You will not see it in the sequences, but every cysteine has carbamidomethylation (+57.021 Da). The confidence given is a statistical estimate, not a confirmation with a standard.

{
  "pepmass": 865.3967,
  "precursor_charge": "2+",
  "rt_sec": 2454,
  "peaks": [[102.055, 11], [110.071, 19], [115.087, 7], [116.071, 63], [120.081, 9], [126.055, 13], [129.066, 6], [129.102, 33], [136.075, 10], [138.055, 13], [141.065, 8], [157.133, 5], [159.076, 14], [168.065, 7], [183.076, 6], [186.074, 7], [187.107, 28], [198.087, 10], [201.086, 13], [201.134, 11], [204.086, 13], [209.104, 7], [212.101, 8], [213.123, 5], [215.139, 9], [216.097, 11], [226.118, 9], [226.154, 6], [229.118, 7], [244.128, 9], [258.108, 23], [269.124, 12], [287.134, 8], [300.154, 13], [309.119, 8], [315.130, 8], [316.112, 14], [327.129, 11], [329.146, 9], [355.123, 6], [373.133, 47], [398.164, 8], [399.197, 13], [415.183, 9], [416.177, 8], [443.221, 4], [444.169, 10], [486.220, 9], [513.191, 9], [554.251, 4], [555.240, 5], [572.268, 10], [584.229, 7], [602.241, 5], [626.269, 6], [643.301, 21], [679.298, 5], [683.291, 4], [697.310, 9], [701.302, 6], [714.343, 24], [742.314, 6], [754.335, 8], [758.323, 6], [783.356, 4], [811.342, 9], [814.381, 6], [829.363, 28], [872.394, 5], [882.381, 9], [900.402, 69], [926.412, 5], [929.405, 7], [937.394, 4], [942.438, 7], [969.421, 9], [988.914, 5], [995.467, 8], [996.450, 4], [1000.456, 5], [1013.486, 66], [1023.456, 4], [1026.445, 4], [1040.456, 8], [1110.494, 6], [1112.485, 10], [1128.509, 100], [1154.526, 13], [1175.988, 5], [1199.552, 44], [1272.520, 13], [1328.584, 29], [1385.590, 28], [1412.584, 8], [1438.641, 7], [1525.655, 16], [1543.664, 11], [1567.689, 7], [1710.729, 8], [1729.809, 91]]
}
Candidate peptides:
1) AQDKEAADAIDAEGASAP 0.99
Precursor mass error: -0.8 ppm; Intensity explained: 60%; Backbone bonds with an ion: 14 of 17; Protein match: Junction plakoglobin (Jup, Q02257); Location: 612-629; Taxon: Mus musculus; Measured neutral mass: 1728.779 Da; Stretches of unproven order: A1-D3, A15-S16
Fragment assignments:
| m/z | ion |
|---|---|
| 102.055 | immonium E |
| 116.071 | y1 |
| 129.066 | GA internal |
| 141.065 | AS-H2O internal |
| 159.076 | AS internal |
| 183.076 | b2-NH3 |
| 187.107 | y2 |
| 198.087 | GAS-H2O internal |
| 201.086 | EA internal |
| 216.097 | GAS internal |
| 229.118 | ID internal |
| 244.128 | DK internal |
| 258.108 | AAD internal |
| 287.134 | a3 |
| 300.154 | DAI internal |
| 315.130 | b3 |
| 316.112 | DAE internal |
| 329.146 | AADA internal |
| 373.133 | DAEG internal |
| 415.183 | DAID internal |
| 443.221 | b4 |
| 554.251 | b5-H2O |
| 555.240 | b5-NH3 |
| 572.268 | b5 |
| 626.269 | b6-NH3 |
| 643.301 | b6 |
| 697.310 | b7-NH3 |
| 714.343 | b7 |
| 811.342 | b8-H2O |
| 829.363 | b8 |
| 882.381 | b9-H2O |
| 900.402 | b9 |
| 995.467 | b10-H2O |
| 996.450 | b10-NH3 |
| 1013.486 | b10 |
| 1110.494 | b11-H2O |
| 1128.509 | b11 |
| 1199.552 | b12 |
| 1328.584 | b13 |
| 1385.590 | b14 |
| 1438.641 | b15-H2O |
| 1525.655 | b16-H2O |
| 1543.664 | b16 |

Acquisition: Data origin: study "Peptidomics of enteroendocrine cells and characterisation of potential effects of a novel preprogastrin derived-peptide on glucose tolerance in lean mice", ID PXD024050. The analysed material came from Mus musculus. The analysis was done without digesting the sample with a protease. Analysis was carried out on Q Exactive.